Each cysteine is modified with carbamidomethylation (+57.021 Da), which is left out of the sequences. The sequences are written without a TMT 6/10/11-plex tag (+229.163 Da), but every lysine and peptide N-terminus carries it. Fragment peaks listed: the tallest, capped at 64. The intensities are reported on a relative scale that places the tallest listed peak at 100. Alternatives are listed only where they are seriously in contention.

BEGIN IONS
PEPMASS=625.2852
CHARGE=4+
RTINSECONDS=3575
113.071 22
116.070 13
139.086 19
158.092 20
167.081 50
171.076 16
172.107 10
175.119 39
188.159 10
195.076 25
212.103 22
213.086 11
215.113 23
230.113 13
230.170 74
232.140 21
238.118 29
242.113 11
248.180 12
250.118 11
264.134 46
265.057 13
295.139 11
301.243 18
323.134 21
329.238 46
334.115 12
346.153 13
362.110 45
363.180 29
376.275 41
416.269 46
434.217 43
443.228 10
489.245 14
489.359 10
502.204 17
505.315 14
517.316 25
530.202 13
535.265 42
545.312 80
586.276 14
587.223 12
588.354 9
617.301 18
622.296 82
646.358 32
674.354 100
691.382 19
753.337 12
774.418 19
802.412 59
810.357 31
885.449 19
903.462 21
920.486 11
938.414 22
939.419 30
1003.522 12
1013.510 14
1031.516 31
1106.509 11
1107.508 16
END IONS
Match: VSEEQTQPPS[+79.9663]PAGAGMSTAMGR
Confidence in the match: firm
Modified residues: phosphorylation on S10
Error: -2.6 ppm
Explained intensity: 67%
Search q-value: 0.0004
Organism: Homo sapiens
Measured neutral mass: 2497.112 Da
Order not shown by the fragments: P8-S10, P11-A12, G13-A14
Ion assignments: 158.09 (y1-NH3+); 175.12 (y1+); 212.10 (internal-QT-H2O); 215.11 (y2-NH3+); 230.11 (internal-QT); 230.17 (whole tag); 232.14 (y2+); 265.06 (internal-PS[+79.9663]); 301.24 (a1+); 329.24 (b1+); 346.15 (y3-NH3+); 362.11 (internal-PPS[+79.9663]); 363.18 (y3+); 416.27 (b2+); 434.22 (y4+); 517.32 (a3+); 530.20 (internal-PPS[+79.9663]PA); 535.27 (y5+); 545.31 (b3+); 587.22 (internal-PPS[+79.9663]PAG); 622.30 (y6+); 646.36 (a4+); 674.35 (b4+); 753.34 (y7+); 774.42 (a5+); 802.41 (b5+); 810.36 (y8+); 885.45 (b6-H2O+); 903.46 (b6+); 938.41 (y10+); 1003.52 (a7+); 1013.51 (b7-H2O+); 1031.52 (b7+); 1106.51 (y12+)

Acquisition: The sample comes from Homo sapiens. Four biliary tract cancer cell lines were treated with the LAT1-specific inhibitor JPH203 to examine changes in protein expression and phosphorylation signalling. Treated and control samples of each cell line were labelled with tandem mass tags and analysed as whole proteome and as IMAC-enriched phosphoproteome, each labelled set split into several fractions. Experimental condition: strain: KKU-213; material: biliary tract cancer cells; extract: IMAC phosphopeptide enrichment. Enzyme used for proteolysis: trypsin. The measurements were made on Q Exactive.